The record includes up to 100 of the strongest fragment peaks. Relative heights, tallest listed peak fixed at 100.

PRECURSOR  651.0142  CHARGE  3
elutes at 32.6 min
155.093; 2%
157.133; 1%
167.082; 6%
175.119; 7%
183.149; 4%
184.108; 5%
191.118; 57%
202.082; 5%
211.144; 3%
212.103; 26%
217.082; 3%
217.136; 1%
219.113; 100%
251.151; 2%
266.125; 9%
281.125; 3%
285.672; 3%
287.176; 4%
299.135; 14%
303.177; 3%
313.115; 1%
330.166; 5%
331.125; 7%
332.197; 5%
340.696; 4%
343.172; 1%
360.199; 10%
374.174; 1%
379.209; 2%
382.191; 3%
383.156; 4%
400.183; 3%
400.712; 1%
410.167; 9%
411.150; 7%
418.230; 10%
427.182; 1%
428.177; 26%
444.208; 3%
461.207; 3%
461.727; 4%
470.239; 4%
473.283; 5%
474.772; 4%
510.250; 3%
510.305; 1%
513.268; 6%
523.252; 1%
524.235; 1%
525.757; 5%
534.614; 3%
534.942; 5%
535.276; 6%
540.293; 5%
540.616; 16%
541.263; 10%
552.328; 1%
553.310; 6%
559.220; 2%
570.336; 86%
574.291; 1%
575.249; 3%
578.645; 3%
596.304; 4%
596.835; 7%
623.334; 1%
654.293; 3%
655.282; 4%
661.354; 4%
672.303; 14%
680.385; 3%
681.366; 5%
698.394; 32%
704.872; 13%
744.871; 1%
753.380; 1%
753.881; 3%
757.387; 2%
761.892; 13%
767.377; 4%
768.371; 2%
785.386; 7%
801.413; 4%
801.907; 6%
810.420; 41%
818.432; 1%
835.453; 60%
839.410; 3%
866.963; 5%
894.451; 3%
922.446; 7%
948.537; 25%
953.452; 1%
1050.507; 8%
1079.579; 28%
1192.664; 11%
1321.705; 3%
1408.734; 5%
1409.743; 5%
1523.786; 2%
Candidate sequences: {"FALPNSEIMIHQPLGGAR": "99%"}
Modifications: none
Theoretical neutral mass: 1950.0146 Da
Precursor mass error: +3.2 ppm
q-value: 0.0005
Protein: ATP-dependent Clp protease proteolytic subunit (clpP, A3DJ10)
Observed mass: 1950.021 Da
Order taken from the database: F1-A2, G16-A17
Peak assignments: 219.113 is b2; 570.336 is y6; 835.453 is y8; 191.118 is a2; 810.420 is y15++; 698.394 is y7; 1079.579 is y10; 428.177 is int PNSE; 212.103 is int PN; 948.537 is y9; 540.616 is y15+++; 672.303 is int PNSEIM; 299.135 is int PNS; 761.892 is y14++; 704.872 is y13++; 1192.664 is y11; 360.199 is y4; 541.263 is int PNSEI; 418.230 is y8++; 266.125 is int HQ; 596.835 is y11++; 331.125 is int NSE; 175.119 is y1; 801.907 is y15-NH3++; 553.310 is y6-NH3; 202.082 is int NS; 1409.743 is y13 13C; 540.293 is y10++; 866.963 is y16++; 332.197 is b3; 330.166 is int SEI; 1408.734 is y13; 681.366 is y7-NH3; 184.108 is int PN-CO; 473.283 is y5; 474.772 is y9++; 801.413 is y15-H2O++; 183.149 is int LP-CO; 661.354 is y12++; 444.208 is int NSEI; 211.144 is int LP; 281.125 is int PNS-H2O; 285.672 is y6++; 382.191 is int MIH; 1321.705 is y12; 461.207 is int SEIM; 510.250 is int MIHQ; 217.082 is int SE; 303.177 is y3; 251.151 is int IH; 379.209 is int IHQ; 343.172 is y4-NH3; 313.115 is int NSE-H2O; 753.380 is y14-NH3++; 818.432 is y8-NH3; 374.174 is int EIM

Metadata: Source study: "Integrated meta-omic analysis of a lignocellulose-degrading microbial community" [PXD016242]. Sample details: organism: SEM1b microbial consortium (Ruminiclostridium thermocellum, Coprothermobacter proteolyticus, Methanothermobacter thermautotrophicus and others); material: cells from culture; medium: spruce cellulose medium; time: 13 h. The digest was prepared with trypsin. Instrument: Q Exactive; fragmentation: HCD.